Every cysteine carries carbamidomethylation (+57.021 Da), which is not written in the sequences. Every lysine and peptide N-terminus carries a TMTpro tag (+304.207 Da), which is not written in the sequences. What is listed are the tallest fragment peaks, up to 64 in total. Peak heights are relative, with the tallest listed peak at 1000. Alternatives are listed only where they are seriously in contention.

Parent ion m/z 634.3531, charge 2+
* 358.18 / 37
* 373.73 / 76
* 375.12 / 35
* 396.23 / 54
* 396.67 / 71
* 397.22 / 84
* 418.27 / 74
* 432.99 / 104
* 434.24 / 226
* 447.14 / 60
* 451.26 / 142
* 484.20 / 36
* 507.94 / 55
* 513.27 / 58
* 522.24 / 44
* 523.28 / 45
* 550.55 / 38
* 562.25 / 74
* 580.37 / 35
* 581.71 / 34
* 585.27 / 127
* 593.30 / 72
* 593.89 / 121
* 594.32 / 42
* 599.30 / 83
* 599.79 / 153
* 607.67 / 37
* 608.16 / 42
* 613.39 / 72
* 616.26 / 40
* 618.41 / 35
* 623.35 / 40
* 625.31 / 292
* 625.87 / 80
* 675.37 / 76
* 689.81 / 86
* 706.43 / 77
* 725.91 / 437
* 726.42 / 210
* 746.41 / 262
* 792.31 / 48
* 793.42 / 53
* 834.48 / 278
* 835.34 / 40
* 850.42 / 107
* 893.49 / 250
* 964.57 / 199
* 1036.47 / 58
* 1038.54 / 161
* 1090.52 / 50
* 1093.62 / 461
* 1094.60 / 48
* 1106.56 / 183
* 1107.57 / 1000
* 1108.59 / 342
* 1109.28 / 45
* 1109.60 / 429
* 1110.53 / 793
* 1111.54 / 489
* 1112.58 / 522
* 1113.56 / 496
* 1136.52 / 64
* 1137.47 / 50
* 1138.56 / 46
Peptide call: EQLAFAER (secure)
Modifications: only the fixed ones | Molecular formula: C50[13C]7H91N13[15N]2O17 | Intensity explained: 25% | Backbone bonds with an ion: 7 of 7 | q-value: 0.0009 | Protein match: Chaperone protein DnaK (KY5_6294c, A0A291QIA0) | Order taken from the database: none
Peak assignments: {"358.18": "y(3)-NH3", "375.12": "y(3)", "434.24": "b(1)", "522.24": "y(4)", "562.25": "b(2)", "593.30": "y(5)", "625.31": "precursor-H2O++", "675.37": "b(3)", "706.43": "y(6)", "746.41": "b(4)", "834.48": "y(7)", "835.34": "y(7) M+1", "893.49": "b(5)", "964.57": "b(6)", "1093.62": "b(7)", "1094.60": "b(7) M+1"}

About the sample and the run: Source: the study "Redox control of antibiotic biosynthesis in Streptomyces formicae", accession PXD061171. Biological source: Streptomyces formicae. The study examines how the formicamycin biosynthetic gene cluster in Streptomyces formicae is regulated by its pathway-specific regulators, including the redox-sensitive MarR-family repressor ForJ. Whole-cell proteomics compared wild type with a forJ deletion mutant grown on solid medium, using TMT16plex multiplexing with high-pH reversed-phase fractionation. Sample conditions: material: whole-cell biomass; medium: SFM agar; time: 5 days growth. The digestion used trypsin. Note that the data were acquired on Orbitrap Eclipse with CID fragmentation. Low-resolution MS/MS; allow 0.5 m/z on fragment masses.